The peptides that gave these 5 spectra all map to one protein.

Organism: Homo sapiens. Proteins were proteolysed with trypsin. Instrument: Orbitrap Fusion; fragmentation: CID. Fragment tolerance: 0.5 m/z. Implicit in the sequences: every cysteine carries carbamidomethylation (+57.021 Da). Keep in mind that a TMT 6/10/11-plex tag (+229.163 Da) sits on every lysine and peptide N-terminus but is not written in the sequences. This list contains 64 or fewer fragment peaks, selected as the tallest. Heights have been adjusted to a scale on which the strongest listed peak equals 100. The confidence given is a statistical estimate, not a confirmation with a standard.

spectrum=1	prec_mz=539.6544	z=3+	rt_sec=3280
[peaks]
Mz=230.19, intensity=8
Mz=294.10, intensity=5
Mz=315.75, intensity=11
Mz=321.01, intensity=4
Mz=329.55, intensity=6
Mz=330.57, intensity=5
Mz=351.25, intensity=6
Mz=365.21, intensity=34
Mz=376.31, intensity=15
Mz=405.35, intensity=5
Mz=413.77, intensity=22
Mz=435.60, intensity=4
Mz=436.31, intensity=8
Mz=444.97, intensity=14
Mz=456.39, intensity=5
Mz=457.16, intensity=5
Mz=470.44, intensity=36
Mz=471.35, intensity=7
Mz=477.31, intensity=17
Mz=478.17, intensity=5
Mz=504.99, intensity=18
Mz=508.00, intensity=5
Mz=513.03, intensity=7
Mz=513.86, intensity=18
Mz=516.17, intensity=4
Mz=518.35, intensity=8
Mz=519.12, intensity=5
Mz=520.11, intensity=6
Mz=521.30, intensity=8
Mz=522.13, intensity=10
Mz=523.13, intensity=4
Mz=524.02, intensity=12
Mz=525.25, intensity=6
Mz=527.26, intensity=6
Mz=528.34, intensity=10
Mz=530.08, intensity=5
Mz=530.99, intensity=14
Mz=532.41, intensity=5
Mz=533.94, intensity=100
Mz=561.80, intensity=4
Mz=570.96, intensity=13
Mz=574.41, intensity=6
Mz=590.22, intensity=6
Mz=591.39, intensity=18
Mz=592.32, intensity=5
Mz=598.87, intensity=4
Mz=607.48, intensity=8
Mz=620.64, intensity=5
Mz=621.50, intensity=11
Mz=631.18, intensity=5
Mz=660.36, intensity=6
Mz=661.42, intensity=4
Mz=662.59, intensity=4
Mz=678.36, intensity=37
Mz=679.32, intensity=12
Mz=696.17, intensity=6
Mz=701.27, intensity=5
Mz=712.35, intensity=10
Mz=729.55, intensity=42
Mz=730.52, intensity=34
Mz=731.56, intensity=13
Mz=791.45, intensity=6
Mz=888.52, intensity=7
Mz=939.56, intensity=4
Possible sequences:
- RSNAAPLSNTK (confident)
Explained peaks: precursor-H2O+++ = 533.94, b5+ = 729.55, y4+ = 678.36, b7++ = 470.44, b5++ = 365.21, b6++ = 413.77, y3+ = 591.39, b8-H2O++ = 504.99, b8++ = 513.86, y2+ = 477.31, y1+ = 376.31, y6++ = 444.97, b9++ = 570.96, y4+ 13C = 679.32, b10++ = 621.50, y10-H2O++ = 607.48, y6+ = 888.52, y3-NH3+ = 574.41, y5+ = 791.45, y4-H2O+ = 660.36, y2+ 13C = 478.17, y3+ 13C = 592.32, b7+ = 939.56

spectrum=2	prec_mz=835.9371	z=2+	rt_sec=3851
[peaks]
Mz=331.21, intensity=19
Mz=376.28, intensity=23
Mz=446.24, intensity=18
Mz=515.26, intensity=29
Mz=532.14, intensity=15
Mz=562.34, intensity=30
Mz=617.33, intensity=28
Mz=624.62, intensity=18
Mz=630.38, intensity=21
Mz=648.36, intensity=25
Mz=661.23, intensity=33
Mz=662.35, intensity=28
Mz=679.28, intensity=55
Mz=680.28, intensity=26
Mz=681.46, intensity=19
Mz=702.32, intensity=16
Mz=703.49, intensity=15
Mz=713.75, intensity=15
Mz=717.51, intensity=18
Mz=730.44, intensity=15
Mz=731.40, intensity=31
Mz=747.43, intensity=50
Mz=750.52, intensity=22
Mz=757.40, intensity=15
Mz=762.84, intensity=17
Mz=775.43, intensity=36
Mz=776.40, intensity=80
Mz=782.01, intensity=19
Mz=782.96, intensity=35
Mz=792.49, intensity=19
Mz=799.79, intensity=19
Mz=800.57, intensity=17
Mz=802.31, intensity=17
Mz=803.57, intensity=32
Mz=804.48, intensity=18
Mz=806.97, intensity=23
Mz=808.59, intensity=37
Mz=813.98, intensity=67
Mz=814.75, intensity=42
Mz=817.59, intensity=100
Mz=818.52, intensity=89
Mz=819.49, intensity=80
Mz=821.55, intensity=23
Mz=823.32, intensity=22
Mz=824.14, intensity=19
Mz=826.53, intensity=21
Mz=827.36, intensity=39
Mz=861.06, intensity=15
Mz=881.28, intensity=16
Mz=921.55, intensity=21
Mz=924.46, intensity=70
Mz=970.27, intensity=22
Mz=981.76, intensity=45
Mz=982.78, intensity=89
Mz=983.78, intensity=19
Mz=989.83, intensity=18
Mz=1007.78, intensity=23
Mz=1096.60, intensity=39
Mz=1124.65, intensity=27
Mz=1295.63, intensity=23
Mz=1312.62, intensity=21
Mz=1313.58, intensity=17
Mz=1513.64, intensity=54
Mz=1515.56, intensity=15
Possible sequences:
- ESTTVTCTGEK (confident)
Explained peaks: y6+ = 924.46, b5+ = 747.43, precursor-H2O++ = 827.36, y3+ = 562.34, y8+ = 1124.65, b4+ = 648.36, b10+ = 1295.63, y1+ = 376.28, y5+ = 823.32, b4-H2O+ = 630.38, y10+ = 1312.62, a1+ = 331.21, b2+ = 446.24, y10+ 13C = 1313.58

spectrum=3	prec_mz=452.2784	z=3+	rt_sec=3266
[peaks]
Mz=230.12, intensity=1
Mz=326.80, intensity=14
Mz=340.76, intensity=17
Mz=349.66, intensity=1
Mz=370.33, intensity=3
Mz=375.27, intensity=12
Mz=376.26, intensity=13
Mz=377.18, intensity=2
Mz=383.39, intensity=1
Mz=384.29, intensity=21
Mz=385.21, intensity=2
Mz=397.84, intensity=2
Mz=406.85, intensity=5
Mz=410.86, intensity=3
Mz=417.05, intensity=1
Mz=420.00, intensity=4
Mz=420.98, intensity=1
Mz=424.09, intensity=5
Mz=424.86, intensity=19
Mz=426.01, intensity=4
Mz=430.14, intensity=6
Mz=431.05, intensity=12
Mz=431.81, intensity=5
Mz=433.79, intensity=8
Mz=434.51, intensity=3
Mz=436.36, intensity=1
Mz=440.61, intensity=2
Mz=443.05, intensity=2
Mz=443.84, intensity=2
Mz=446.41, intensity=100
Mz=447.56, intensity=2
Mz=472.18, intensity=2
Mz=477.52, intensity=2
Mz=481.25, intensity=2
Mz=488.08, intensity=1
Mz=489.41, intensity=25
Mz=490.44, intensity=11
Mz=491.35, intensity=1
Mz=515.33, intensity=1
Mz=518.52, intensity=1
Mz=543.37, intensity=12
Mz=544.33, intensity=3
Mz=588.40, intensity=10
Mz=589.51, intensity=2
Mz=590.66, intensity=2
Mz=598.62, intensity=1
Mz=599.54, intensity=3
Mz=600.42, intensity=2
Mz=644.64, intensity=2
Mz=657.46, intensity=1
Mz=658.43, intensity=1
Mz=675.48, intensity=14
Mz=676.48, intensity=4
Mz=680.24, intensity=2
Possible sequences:
- NQAHSVLK (confident)
Explained peaks: precursor-H2O+++ = 446.41, y2+ = 489.41, b5++ = 384.29, b6-H2O++ = 424.86, b4++ = 340.76, y4+ = 675.48, y1+ = 376.26, b3+ = 543.37, b5-H2O++ = 375.27, y3+ = 588.40, y5++ = 406.85, y4+ 13C = 676.48, b3+ 13C = 544.33, y3+ 13C = 589.51, y1+ 13C = 377.18

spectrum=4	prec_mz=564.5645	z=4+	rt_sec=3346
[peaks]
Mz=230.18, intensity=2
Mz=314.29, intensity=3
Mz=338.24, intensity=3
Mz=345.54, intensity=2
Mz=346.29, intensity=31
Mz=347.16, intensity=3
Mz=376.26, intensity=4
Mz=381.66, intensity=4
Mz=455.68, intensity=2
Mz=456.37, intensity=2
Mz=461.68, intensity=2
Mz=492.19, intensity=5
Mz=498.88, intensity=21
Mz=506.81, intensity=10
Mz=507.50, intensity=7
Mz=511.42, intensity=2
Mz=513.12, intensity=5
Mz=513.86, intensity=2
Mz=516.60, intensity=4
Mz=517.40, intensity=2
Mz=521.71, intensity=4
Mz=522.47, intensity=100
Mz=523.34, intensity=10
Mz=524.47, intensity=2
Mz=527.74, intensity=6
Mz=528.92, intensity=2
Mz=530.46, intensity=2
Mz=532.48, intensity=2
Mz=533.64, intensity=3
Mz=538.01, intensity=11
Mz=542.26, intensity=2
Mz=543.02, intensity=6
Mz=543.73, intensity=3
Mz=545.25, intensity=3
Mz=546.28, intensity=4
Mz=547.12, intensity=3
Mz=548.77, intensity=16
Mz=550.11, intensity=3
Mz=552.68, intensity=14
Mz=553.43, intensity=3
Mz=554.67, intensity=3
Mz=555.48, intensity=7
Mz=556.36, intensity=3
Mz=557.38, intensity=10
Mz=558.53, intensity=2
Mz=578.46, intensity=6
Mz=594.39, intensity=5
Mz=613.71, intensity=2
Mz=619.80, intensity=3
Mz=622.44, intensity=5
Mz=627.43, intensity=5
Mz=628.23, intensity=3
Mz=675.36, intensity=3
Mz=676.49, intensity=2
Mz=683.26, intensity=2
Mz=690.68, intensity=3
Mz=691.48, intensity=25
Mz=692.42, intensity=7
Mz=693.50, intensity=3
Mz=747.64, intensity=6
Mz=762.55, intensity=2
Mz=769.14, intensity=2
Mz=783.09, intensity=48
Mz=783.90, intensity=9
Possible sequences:
- QCHKPQQQAPAM(ox)K (confident)
Explained peaks: b9+++ = 522.47, b9++ = 783.09, y4++ = 346.29, y4+ = 691.48, b8+++ = 498.88, b4++ = 506.81, y4+ 13C = 692.42, y3+ = 594.39, y1+ = 376.26, y5+ = 762.55

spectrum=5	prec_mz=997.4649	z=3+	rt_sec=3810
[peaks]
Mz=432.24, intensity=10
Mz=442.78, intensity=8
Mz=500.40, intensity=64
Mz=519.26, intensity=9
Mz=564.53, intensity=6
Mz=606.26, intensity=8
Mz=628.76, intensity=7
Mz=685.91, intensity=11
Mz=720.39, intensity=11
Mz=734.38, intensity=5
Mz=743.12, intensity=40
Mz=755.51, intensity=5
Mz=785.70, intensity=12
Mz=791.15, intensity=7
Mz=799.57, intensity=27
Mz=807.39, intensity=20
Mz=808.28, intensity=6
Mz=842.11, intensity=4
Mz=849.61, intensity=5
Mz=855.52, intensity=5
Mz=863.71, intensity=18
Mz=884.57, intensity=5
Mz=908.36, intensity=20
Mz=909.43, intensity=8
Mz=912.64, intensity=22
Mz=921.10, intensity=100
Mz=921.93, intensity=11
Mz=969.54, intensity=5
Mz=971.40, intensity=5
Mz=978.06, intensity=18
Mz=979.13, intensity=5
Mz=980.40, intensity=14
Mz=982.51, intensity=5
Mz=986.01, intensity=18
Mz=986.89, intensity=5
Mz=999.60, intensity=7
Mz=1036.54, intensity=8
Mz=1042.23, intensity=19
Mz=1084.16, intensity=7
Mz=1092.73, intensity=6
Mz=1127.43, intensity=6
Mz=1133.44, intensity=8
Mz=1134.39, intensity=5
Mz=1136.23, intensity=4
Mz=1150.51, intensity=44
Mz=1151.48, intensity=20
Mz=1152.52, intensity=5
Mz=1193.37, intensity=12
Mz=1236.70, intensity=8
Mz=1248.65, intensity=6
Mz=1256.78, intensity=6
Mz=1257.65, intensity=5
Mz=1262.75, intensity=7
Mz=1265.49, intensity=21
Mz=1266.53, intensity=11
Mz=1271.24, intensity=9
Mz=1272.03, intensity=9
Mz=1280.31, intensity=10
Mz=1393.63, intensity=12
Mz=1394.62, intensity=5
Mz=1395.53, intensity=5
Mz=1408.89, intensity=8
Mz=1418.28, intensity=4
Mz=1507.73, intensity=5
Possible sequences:
- RQLQEDQENNLQDNQTSNSSPCR (confident)
Explained peaks: b13++ = 921.10, b6++ = 500.40, y10+ = 1150.51, b10++ = 743.12, b11++ = 799.57, y11+ = 1265.49, y10+ 13C = 1151.48, y8+ = 908.36, y7+ = 807.39, b15++ = 1042.23, b12++ = 863.71, b14++ = 978.06, y12+ = 1393.63, b18++ = 1193.37, b9++ = 685.91, y6+ = 720.39, y11+ 13C = 1266.53, b20++ = 1280.31, y3+ = 432.24, b20-H2O++ = 1271.24, y4+ = 519.26, y8+ 13C = 909.43, b22++ = 1408.89, b5++ = 442.78, b19++ = 1236.70, y5+ = 606.26, y9+ = 1036.54, b6+ = 999.60, b16++ = 1092.73, b7++ = 564.53, y7+ 13C = 808.28, b8+ = 1256.78, b8+ 13C = 1257.65, b6-NH3+ = 982.51, b5+ = 884.57, b4+ = 755.51, y12+ 13C = 1394.62, b17++ = 1136.23

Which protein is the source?
PHD finger protein 3 (PHF3, Q92576).